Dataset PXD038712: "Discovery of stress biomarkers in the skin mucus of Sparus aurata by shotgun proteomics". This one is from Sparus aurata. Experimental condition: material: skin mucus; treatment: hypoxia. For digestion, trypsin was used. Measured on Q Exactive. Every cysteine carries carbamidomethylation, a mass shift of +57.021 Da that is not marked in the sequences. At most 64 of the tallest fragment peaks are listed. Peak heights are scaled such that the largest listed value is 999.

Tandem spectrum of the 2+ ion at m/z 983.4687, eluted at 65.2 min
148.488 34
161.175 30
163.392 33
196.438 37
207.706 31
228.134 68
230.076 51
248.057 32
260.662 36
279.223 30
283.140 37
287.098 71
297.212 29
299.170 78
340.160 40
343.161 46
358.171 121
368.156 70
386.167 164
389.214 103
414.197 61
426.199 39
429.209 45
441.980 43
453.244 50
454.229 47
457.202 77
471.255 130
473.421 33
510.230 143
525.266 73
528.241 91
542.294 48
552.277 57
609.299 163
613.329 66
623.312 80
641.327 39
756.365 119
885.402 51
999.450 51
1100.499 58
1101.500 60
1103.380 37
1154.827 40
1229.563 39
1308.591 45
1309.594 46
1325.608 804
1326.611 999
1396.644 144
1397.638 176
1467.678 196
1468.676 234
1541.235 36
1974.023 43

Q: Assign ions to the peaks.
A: y4 at 389.214; y5 +Y at 552.277; y6 +G at 609.299; y7 +F at 756.365; y8 +E at 885.402; y9 +N at 999.450; y10 +T at 1100.499; y12 +PQ at 1325.608; y13 +A at 1396.644; y14 +A at 1467.678; b3 +IGG at 228.134; b4 +D at 343.161; b8 at 641.327; y12-17 at 1308.591; b8-18 at 623.312; b15-17 at 1397.638; a8 at 613.329; internal-GGD at 230.076; internal-GGDG at 287.098; internal-GVAA at 299.170; y10 13C at 1101.500; y12-17 13C at 1309.594; y12 13C at 1326.611; y14 13C at 1468.676

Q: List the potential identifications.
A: IGGDGVAAPQTNEFGYGGQK - confident, 99%